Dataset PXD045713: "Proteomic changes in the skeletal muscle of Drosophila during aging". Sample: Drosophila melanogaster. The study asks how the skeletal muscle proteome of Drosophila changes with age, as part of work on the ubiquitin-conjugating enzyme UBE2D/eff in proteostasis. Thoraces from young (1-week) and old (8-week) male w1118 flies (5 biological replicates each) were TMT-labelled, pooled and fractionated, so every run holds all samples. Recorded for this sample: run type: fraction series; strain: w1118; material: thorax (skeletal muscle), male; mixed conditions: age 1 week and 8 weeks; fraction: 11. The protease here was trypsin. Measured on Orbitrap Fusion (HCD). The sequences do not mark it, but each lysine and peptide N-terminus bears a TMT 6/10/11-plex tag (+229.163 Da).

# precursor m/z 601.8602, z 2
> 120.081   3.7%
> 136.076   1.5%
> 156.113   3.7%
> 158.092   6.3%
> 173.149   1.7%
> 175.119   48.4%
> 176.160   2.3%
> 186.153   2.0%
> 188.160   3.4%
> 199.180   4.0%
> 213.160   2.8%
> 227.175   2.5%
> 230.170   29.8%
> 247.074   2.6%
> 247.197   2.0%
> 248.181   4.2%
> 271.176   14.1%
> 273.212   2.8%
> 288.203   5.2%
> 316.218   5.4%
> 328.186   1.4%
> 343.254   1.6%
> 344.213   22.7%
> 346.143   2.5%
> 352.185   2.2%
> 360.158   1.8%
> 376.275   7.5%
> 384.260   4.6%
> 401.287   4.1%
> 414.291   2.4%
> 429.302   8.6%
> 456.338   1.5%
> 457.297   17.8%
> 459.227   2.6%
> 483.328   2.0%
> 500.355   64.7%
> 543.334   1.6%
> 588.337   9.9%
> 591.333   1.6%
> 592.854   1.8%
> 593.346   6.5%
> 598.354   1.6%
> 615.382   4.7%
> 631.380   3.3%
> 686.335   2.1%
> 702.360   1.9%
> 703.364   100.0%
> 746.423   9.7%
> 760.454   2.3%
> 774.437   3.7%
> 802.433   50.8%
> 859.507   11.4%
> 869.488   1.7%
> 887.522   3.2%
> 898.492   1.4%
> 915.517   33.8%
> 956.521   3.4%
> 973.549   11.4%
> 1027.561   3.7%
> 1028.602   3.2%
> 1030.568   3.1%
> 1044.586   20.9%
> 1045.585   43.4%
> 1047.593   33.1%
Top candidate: NIMDVLIR (99%)
Formula: C50[13C]4H96N13[15N]O14S
Error: +0.2 ppm
Share of listed intensity explained: 74%
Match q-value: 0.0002
Measured neutral mass: 1201.706 Da
Residues the ladder does not order: none
Identified fragments: {"b4": 703.364, "y4": 500.355, "b5": 802.433, "y1": 175.119, "b6": 915.517, "cleaved tag": 230.170, "b1": 344.213, "b2": 457.297, "y2-NH3": 271.176, "y7": 859.507, "b3": 588.337, "y6": 746.423, "a2": 429.302, "prec-NH3 2+": 593.346, "y1-NH3": 158.092, "a1": 316.218, "y2": 288.203, "y5": 615.382, "y3-NH3": 384.260, "y3": 401.287, "int. LI-CO": 199.180, "a5": 774.437, "b7": 1028.602, "a6": 887.522, "int. VL": 213.160, "int. MD": 247.074, "int. IMDV": 459.227, "int. MDV": 346.143, "int. LI": 227.175, "b4-NH3": 686.335, "y4-NH3": 483.328, "prec-H2O 2+": 592.854, "int. IMD": 360.158, "y5-NH3": 598.354, "int. DVL": 328.186, "b6-NH3": 898.492}